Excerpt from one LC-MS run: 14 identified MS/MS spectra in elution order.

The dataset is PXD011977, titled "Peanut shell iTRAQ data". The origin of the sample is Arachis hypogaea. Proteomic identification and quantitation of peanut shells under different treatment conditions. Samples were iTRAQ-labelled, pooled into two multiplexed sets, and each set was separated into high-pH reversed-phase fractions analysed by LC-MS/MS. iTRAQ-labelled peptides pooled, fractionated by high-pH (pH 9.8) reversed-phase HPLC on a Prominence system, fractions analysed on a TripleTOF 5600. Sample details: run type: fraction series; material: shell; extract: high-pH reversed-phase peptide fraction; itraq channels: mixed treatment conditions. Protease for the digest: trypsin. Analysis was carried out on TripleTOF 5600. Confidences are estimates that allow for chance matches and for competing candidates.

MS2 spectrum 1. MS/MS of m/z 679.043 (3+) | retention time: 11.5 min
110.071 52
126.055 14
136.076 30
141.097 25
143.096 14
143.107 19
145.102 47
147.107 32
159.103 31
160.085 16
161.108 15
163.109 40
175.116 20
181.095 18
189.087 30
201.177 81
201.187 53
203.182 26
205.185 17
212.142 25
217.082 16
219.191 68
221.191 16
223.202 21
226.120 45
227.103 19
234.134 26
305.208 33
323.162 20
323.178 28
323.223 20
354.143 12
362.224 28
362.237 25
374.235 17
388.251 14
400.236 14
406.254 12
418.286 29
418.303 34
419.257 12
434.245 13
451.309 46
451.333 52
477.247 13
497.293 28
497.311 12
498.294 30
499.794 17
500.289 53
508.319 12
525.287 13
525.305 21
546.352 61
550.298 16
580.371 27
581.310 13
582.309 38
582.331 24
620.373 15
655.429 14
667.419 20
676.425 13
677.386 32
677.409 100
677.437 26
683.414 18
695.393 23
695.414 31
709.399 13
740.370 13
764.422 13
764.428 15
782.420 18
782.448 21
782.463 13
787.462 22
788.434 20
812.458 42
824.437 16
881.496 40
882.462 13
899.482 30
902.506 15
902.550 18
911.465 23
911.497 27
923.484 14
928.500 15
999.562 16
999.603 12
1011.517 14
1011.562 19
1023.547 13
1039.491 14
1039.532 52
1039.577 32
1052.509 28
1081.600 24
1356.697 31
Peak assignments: 451.31 (y1 +K(+304.21)), 580.37 (y2 +E), 709.40 (y3 +E), 1023.55 (y6 +SLN), 418.30 (b1 +(+304.21)-I), 546.35 (b2 +Q), 683.41 (b3 +H), 812.46 (b4 +E), 899.48 (b5 +S), 550.30 (b7^2+ +IS), 881.50 (b5-H2O), 882.46 (b5-NH3), 1081.60 (b7-H2O), 655.43 (a3), 110.07 (imm(H)), 305.21 (intact tag)
Putative peptide: (+304.21)-IQHESISLNEEK(+304.21)
Conf.: almost certain
Other contenders: -

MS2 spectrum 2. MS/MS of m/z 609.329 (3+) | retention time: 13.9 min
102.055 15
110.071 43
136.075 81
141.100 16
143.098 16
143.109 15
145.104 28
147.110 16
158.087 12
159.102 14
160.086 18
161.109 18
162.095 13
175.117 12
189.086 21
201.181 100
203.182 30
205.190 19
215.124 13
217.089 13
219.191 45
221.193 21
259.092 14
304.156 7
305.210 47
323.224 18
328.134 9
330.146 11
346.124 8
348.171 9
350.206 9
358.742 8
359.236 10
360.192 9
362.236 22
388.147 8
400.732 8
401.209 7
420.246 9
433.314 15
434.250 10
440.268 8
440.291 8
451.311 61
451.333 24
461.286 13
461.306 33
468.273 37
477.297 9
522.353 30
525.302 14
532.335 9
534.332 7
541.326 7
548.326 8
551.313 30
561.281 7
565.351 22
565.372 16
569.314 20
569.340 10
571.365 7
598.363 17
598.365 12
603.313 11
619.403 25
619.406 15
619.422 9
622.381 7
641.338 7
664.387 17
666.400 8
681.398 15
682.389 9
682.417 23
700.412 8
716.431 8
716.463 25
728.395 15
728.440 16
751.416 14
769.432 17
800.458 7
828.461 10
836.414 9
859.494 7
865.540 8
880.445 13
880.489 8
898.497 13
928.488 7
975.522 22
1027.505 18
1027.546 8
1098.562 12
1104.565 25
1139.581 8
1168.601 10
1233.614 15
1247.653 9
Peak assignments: 451.31 (y1 +K(+304.21)), 565.35 (y2 +N), 928.49 (y5 +EAY), 468.27 (b1 +(+304.21)-Y), 569.31 (b2 +T), 682.42 (b3 +I), 769.43 (b4 +S), 898.50 (b5 +E), 1027.51 (b6 +E), 1098.56 (b7 +A), 548.33 (y2-NH3), 551.31 (b2-H2O), 664.39 (b3-H2O), 751.42 (b4-H2O), 880.49 (b5-H2O), 440.27 (a1), 541.33 (a2), 603.31 (prec-H2O^3+), 136.08 (imm(Y)), 305.21 (intact tag)
Putative peptide: (+304.21)-YTISEEAYNK(+304.21)
Conf.: almost certain
Other contenders: -

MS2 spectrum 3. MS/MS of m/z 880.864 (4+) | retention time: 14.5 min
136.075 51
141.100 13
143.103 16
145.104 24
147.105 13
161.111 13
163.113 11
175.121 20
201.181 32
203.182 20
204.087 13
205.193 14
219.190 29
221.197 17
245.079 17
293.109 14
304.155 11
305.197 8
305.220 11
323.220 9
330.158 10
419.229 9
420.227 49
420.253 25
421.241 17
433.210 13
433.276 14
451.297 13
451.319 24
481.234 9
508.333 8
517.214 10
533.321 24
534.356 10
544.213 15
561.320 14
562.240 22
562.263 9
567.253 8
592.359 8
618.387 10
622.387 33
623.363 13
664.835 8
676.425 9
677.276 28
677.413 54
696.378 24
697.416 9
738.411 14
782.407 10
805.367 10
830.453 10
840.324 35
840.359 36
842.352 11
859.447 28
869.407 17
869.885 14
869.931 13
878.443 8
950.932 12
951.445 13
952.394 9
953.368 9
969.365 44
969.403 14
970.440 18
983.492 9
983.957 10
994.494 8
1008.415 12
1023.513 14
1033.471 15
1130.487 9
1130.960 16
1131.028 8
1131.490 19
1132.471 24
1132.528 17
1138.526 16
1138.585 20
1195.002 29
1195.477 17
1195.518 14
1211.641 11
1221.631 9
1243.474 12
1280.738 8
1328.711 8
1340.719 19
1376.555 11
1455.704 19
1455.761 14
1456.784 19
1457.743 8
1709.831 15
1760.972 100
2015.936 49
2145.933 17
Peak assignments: 175.12 (y1 +R), 433.21 (y3 +EE), 562.24 (y4 +E), 677.28 (y5 +D), 840.32 (y6 +Y), 969.37 (y7 +E), 433.28 (b1 +(+304.21)-Q), 561.32 (b2 +Q), 1221.63 (b7), 869.41 (b11^2+), 950.93 (b12^2+ +Y), 1130.49 (b15^2+ +DED), 1195.00 (b16^2+ +E), 1243.47 (y9-H2O), 136.08 (imm(Y))
Putative peptide: (+304.21)-QQYERPDEEEEYDEDEYEYDEEER
Conf.: almost certain
Other contenders: -

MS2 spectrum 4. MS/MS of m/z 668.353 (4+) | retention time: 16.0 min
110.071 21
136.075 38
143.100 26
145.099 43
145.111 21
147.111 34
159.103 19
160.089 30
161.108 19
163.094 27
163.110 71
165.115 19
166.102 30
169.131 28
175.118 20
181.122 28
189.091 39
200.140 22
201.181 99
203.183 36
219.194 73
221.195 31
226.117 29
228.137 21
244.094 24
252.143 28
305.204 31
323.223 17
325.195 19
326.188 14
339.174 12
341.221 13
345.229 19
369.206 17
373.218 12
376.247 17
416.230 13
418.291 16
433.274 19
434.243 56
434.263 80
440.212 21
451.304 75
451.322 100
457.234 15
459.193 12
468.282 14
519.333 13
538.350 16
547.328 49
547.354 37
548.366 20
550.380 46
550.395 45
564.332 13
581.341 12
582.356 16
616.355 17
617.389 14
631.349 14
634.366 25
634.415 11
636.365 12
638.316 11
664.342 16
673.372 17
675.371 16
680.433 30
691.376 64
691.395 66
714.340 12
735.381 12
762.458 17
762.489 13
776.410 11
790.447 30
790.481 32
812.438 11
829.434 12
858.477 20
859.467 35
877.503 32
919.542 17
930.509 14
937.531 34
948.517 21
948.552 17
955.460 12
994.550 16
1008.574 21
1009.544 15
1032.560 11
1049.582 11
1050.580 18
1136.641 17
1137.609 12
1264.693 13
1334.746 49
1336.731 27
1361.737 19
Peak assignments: 451.32 (y1 +K(+304.21)), 550.38 (y2 +V), 341.22 (y3^2+ +M), 434.26 (b1 +(+304.21)-E), 634.37 (b3 +IS), 691.40 (b4 +G), 790.45 (b5 +V), 877.50 (b6 +S), 948.52 (b7 +A), 1049.58 (b8 +T), 616.36 (b3-H2O), 673.37 (b4-H2O), 859.47 (b6-H2O), 930.51 (b7-H2O)
Putative peptide: (+304.21)-EISGVSATPVQDQSGNDMVK(+304.21)
Conf.: almost certain
Other contenders: -

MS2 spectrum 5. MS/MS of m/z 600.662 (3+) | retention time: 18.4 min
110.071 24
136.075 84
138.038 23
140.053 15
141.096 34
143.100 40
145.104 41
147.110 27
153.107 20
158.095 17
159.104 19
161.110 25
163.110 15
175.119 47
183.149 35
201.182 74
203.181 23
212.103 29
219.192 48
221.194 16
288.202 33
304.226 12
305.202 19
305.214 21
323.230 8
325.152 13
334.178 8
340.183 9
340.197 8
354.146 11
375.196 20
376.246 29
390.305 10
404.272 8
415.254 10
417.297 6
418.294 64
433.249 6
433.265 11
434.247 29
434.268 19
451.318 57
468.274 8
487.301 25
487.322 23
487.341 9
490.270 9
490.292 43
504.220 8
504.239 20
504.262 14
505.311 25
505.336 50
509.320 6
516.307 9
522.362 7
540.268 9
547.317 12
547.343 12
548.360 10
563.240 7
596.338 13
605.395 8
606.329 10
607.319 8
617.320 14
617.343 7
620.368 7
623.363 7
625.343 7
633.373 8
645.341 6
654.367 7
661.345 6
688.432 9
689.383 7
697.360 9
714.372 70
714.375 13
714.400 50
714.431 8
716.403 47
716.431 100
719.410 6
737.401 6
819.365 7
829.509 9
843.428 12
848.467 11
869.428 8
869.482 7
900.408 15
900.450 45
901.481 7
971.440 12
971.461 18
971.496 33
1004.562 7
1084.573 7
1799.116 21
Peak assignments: 175.12 (y1 +R), 375.20 (y3 +AE), 504.24 (y4 +E), 617.32 (y5 +I), 714.38 (y6 +P), 843.43 (y7 +E), 900.45 (y8 +G), 971.50 (y9 +A), 1084.57 (y10 +I), 418.29 (b1 +(+304.21)-I), 505.34 (b2 +S), 716.43 (b4 +PN), 829.51 (b5 +I), 158.10 (y1-NH3), 697.36 (y6-NH3), 487.32 (b2-H2O), 390.31 (a1), 688.43 (a4), 540.27 (int(PIEAE)), 305.21 (intact tag)
Putative peptide: (+304.21)-ISPNIAGEPIEAER
Conf.: almost certain
Other contenders: -

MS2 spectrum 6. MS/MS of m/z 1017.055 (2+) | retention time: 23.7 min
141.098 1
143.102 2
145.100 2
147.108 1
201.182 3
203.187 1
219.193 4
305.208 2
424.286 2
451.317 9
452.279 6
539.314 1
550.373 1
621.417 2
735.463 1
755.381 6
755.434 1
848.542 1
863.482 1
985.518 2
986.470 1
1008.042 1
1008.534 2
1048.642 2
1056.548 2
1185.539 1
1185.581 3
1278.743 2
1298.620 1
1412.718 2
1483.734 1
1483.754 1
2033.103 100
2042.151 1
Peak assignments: 451.32 (y1 +K(+304.21)), 621.42 (y3 +AV), 735.46 (y4 +N), 848.54 (y5 +L), 1048.64 (y7 +AE), 1278.74 (y9 +TE), 452.28 (b1 +(+304.21)-F), 539.31 (b2 +S), 755.38 (b4 +TD), 1185.54 (b8), 1298.62 (b9 +L), 1483.73 (b11 +NA), 424.29 (a1), 1008.04 (prec-H2O^2+), 1008.53 (prec-NH3^2+), 2033.10 (prec)
Putative peptide: (+304.21)-FSTDTEAELNAVK(+304.21)
Conf.: almost certain
Other contenders: -

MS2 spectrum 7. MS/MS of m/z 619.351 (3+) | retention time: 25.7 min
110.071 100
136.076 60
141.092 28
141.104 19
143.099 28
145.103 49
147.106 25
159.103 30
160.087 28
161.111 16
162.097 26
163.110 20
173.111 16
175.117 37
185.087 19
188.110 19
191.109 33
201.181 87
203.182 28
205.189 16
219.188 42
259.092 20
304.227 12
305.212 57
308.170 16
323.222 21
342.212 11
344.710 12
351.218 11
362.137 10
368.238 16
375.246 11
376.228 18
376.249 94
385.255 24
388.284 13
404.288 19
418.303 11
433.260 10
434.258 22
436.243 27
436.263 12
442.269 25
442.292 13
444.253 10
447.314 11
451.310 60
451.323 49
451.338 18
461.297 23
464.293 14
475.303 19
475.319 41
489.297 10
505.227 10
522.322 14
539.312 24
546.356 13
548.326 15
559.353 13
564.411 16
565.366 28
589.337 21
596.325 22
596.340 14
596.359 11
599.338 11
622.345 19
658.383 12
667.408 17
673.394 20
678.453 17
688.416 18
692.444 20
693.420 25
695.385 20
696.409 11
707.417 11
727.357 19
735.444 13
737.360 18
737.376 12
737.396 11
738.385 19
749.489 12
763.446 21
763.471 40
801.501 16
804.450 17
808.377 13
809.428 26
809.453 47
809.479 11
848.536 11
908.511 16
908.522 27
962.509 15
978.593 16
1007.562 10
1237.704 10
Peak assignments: 175.12 (y1 +R), 385.26 (y3 +PL), 522.32 (y4 +H), 763.45 (y7 +AGL), 489.30 (y9^2+ +TI), 376.25 (b1 +(+304.21)-A), 475.32 (b2 +V), 622.35 (b3 +M(+15.99)), 737.38 (b4 +D), 962.51 (b7-H2O), 447.31 (a2), 110.07 (imm(H)), 305.21 (intact tag)
Putative peptide: (+304.21)-AVM(+15.99)DAATIAGLHPLR
Conf.: almost certain
Other contenders: -

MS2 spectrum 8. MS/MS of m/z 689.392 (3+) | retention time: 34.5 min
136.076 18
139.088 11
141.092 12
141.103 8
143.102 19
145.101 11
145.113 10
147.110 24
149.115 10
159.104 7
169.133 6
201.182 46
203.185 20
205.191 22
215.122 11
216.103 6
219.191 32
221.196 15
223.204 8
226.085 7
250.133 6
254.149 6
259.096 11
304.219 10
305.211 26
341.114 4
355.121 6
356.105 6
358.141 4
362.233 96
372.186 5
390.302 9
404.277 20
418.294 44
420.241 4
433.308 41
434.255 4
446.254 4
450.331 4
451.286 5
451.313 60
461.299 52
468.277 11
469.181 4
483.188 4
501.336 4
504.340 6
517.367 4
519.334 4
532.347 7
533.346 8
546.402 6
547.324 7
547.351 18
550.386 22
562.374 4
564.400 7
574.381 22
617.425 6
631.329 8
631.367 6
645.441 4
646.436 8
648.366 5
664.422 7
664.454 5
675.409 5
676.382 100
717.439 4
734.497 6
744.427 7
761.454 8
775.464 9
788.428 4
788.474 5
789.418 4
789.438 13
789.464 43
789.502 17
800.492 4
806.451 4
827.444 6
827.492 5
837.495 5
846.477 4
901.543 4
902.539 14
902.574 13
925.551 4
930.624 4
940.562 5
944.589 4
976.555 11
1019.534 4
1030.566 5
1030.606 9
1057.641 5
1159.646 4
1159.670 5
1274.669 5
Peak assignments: 451.31 (y1 +K(+304.21)), 550.39 (y2 +V), 664.42 (y3 +N), 418.29 (b1 +(+304.21)-I), 676.38 (b3 +EE), 789.46 (b4 +L), 902.54 (b5 +L), 1030.61 (b6 +Q), 1159.65 (b7 +E), 1274.67 (b8 +D), 433.31 (y1-H2O), 533.35 (y2-NH3), 775.46 (y4-NH3), 1019.53 (y6-NH3), 390.30 (a1), 519.33 (a2), 305.21 (intact tag)
Putative peptide: (+304.21)-IEELLQEDQNVK(+304.21)
Conf.: almost certain
Other contenders: -

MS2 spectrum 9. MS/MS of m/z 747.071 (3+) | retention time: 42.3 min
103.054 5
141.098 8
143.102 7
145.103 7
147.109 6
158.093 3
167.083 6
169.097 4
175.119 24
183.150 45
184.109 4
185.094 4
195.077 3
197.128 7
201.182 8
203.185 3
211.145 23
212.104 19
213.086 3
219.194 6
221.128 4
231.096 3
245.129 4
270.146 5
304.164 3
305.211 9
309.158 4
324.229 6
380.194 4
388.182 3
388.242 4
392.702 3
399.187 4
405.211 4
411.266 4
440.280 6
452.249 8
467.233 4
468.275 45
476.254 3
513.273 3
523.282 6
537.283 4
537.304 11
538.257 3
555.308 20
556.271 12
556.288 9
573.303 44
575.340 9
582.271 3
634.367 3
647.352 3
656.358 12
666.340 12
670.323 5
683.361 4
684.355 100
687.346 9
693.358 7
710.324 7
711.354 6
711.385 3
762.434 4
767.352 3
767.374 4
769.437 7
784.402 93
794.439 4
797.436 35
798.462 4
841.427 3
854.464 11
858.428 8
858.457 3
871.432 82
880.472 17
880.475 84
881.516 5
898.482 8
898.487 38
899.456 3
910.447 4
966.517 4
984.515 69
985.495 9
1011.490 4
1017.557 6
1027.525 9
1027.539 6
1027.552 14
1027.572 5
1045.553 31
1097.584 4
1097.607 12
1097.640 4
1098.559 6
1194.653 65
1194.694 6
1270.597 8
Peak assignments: 175.12 (y1 +R), 304.16 (y2 +E), 405.21 (y3 +T), 476.25 (y4 +A), 573.30 (y5 +P), 687.35 (y6 +N), 784.40 (y7 +P), 392.70 (y7^2+), 871.43 (y8 +S), 984.52 (y9 +L), 1097.58 (y10 +I), 1194.65 (y11 +P), 468.28 (b1 +(+304.21)-Y), 555.31 (b2 +S), 684.36 (b3 +E), 797.44 (b4 +I), 898.48 (b5 +T), 1045.55 (b6 +F), 158.09 (y1-NH3), 388.18 (y3-NH3), 556.27 (y5-NH3), 670.32 (y6-NH3), 767.37 (y7-NH3), 966.52 (y9-H2O), 769.44 (y14-H2O^2+), 537.30 (b2-H2O), 666.34 (b3-H2O), 880.47 (b5-H2O), 1027.54 (b6-H2O), 440.28 (a1), 656.36 (a3), 1017.56 (a6), 167.08 (int(SP-H2O)), 169.10 (int(PA)), 183.15 (int(PI-CO)), 184.11 (int(PN-CO)), 185.09 (int(SP)), 211.15 (int(PI)), 212.10 (int(PN)), 213.09 (int(TE-H2O)), 231.10 (int(TE)), 245.13 (int(FP)), 270.15 (int(PAT)), 309.16 (int(PNP)), 324.23 (int(PIL)), 380.19 (int(PNPA)), 399.19 (int(PATE))
Putative peptide: (+304.21)-YSEITFPILSPNPATER
Conf.: almost certain
Other contenders: -

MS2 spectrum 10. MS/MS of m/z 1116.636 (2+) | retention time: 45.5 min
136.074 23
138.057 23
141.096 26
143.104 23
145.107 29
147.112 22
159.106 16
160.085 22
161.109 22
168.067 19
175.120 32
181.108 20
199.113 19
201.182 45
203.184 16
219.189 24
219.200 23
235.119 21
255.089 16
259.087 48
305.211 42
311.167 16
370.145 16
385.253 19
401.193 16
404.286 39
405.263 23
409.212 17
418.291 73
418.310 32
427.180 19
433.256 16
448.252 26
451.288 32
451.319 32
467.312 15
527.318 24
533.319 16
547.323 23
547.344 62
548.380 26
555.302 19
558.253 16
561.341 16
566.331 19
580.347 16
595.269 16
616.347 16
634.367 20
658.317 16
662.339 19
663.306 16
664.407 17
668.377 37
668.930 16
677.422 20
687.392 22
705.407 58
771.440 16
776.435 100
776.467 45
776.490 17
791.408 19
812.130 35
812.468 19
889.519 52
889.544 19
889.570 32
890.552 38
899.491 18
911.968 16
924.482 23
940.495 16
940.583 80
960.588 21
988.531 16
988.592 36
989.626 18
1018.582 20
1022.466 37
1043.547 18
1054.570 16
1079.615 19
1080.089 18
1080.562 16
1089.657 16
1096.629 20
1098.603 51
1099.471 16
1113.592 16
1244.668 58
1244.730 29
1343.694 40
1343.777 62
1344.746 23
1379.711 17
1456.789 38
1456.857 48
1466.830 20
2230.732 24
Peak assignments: 175.12 (y1 +R), 448.25 (y4 +VSS), 561.34 (y5 +I), 1018.58 (y9), 1244.67 (y11 +EP), 1456.79 (y13 +IV), 418.29 (b1 +(+304.21)-L), 547.34 (b2 +E), 634.37 (b3 +S), 705.41 (b4 +A), 776.44 (b5 +A), 889.52 (b6 +I), 988.59 (b7 +V), 1098.60 (y10-NH3), 899.49 (y17-NH3^2+), 687.39 (b4-H2O), 668.38 (int(PPVNFI)), 305.21 (intact tag)
Putative peptide: (+304.21)-LESAAIVEPPVNFIVSSR
Conf.: almost certain
Other contenders: -

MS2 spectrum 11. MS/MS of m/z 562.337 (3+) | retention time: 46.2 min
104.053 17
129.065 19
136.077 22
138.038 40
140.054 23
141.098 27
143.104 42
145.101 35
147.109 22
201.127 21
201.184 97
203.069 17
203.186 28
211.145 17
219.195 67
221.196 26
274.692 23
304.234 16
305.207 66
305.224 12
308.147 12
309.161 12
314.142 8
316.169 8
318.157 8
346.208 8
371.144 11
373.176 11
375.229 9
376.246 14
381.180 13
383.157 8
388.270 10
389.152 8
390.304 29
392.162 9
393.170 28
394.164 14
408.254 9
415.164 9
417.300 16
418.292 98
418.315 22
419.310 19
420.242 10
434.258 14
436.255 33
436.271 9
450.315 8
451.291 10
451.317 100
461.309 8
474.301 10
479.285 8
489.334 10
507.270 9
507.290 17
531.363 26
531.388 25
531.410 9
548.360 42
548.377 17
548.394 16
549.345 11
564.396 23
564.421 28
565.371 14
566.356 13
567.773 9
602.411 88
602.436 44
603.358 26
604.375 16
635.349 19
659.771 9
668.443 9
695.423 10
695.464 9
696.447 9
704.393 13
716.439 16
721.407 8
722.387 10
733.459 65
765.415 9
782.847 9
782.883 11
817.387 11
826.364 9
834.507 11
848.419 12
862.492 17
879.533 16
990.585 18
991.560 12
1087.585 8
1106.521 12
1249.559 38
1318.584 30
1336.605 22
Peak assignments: 451.32 (y1 +K(+304.21)), 564.40 (y2 +L), 418.29 (b1 +(+304.21)-I), 602.41 (b3 +LA), 862.49 (b5 +ME), 104.05 (imm(M)), 305.21 (intact tag)
Putative peptide: (+304.21)-ILAMEQMLK(+304.21)
Conf.: almost certain
Other contenders: -

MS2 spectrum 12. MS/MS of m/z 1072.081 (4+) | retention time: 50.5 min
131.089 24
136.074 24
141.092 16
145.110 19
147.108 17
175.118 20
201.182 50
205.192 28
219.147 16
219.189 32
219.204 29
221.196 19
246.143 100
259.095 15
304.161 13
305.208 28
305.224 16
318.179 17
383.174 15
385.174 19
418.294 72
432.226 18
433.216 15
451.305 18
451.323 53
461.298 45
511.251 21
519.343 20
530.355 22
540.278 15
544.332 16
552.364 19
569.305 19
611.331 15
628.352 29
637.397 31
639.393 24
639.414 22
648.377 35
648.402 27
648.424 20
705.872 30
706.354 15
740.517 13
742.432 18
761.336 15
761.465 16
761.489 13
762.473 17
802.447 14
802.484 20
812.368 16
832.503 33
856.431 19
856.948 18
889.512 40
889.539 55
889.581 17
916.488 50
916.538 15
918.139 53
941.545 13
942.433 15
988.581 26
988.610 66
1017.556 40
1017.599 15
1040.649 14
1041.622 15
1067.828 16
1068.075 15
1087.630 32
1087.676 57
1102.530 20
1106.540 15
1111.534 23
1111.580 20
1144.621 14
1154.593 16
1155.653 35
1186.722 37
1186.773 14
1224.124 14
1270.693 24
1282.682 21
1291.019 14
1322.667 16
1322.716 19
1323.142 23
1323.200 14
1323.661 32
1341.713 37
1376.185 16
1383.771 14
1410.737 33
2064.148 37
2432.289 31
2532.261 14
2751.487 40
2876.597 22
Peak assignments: 451.32 (y1 +K(+304.21)), 552.36 (y2 +T), 639.39 (y3 +S), 802.45 (y4 +Y), 916.49 (y5 +N), 1017.56 (y6 +T), 1154.59 (y7 +H), 1282.68 (y9 +GA), 1410.74 (y11 +GA), 705.87 (y11^2+), 418.29 (b1 +(+304.21)-I), 519.34 (b2 +T), 648.38 (b3 +E), 761.47 (b4 +I), 832.50 (b5 +A), 889.54 (b6 +G), 988.61 (b7 +V), 1087.68 (b8 +V), 1186.72 (b9 +V), 569.31 (y7-NH3^2+), 1102.53 (y18-NH3^2+), 1067.83 (prec-NH3^4+), 511.25 (int(PIQGD)), 136.07 (imm(Y)), 1068.08 (prec-NH3^4+ iso1)
Putative peptide: (+304.21)-ITEIAGVVVSFDPK(+304.21)PIQGDWNGAGAHTNYSTK(+304.21)
Conf.: almost certain
Other contenders: -

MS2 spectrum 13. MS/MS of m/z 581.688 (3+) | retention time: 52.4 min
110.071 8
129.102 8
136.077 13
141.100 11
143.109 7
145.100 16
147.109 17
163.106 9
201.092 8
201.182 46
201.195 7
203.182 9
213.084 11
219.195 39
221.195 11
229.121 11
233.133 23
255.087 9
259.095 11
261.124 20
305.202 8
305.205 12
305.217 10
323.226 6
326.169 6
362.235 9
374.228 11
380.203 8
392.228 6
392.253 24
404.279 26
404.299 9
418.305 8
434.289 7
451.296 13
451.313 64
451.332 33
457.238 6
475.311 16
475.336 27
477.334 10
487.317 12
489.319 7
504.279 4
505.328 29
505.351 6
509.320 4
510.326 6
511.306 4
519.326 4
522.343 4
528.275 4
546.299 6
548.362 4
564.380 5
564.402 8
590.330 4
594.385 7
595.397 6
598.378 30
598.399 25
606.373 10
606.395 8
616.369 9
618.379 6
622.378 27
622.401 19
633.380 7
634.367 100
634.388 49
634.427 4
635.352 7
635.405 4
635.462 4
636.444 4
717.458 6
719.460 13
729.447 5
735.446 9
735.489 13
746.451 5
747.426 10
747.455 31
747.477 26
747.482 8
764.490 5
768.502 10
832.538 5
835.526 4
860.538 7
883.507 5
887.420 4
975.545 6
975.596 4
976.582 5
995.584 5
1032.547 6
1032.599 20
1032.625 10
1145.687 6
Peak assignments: 451.31 (y1 +K(+304.21)), 598.38 (y2 +F), 768.50 (y4 +GL), 883.51 (y5 +D), 505.33 (b2 +(+304.21)-SL), 634.37 (b3 +E), 747.46 (b4 +L), 860.54 (b5 +L), 1032.60 (b7 +DG), 1145.69 (b8 +L), 434.29 (y1-NH3), 487.32 (b2-H2O), 616.37 (b3-H2O), 729.45 (b4-H2O), 477.33 (a2), 606.37 (a3), 719.46 (a4), 832.54 (a5)
Putative peptide: (+304.21)-SLELLDGLFK(+304.21)
Conf.: almost certain
Other contenders: -

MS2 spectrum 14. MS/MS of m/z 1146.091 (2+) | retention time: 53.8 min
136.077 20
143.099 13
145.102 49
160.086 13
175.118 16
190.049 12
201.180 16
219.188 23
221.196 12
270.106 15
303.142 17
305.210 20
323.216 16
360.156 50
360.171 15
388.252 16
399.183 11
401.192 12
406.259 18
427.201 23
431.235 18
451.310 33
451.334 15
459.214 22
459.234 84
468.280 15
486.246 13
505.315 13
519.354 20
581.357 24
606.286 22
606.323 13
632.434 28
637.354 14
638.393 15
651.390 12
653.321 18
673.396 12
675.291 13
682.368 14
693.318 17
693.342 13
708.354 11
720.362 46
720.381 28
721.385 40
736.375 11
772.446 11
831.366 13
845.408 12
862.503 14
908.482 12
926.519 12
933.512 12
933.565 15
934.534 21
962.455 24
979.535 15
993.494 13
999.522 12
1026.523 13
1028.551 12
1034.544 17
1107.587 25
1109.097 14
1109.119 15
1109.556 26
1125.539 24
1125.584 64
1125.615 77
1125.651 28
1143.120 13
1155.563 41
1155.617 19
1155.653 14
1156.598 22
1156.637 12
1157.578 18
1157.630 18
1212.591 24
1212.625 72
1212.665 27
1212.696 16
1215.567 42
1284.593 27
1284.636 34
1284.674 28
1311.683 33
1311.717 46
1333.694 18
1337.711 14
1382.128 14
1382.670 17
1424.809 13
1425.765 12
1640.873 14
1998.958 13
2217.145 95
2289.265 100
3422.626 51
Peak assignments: 175.12 (y1 +R), 673.40 (y7), 1028.55 (y10 +PEE), 1125.58 (y11 +P), 1212.63 (y12 +S), 1311.68 (y13 +V), 303.14 (b2 +(+42.01)-M(+15.99)L), 360.16 (b3 +G), 459.23 (b4 +V), 606.29 (b5 +F), 693.32 (b6 +S), 1107.59 (y11-H2O), 962.46 (b9-H2O)
Putative peptide: (+42.01)-M(+15.99)LGVFSSSIVSPPEELVAAGSR
Conf.: almost certain
Other contenders: -